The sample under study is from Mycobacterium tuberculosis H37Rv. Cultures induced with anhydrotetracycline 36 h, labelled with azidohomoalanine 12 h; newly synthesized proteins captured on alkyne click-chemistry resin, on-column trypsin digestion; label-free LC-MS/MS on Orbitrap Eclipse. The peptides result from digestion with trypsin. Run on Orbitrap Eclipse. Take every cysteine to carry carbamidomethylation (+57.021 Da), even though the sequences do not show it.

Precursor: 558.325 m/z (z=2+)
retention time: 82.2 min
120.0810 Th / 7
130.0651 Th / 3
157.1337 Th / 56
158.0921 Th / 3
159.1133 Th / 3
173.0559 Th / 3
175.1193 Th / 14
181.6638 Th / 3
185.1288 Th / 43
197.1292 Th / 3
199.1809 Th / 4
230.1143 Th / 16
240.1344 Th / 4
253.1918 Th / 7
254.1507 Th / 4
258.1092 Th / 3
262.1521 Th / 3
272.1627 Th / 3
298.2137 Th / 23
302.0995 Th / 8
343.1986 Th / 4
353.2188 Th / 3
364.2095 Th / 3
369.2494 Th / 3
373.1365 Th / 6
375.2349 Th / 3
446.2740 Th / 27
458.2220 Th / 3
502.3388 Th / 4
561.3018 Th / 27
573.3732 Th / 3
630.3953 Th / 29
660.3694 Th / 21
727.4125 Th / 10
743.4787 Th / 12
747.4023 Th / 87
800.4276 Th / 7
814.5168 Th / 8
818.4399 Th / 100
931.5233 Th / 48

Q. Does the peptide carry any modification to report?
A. No reportable modification.

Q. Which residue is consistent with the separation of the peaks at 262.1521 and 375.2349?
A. The separation is 113.0828, consistent with leucine or isoleucine (L/I) at residue mass 113.0841.

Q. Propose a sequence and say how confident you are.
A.
* ALLASVDALSR: 0.99

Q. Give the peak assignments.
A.
- 818.4399: y8
- 747.4023: y7
- 157.1337: a2
- 931.5233: y9
- 185.1288: b2
- 446.2740: y4
- 561.3018: y5
- 298.2137: b3
- 660.3694: y6
- 175.1193: y1
- 800.4276: y8-H2O
- 254.1507: int LAS-H2O
- 262.1521: y2
- 272.1627: int LAS
- 369.2494: b4
- 375.2349: y3
- 158.0921: y1-NH3
Likely interfering peptide: DGEAIGALLTR [z=2] - b2 173.0559, b3 302.0995, b4 373.1365, y4 502.3388, y5 573.3732, y6 630.3953, y7 743.4787, y8 814.5168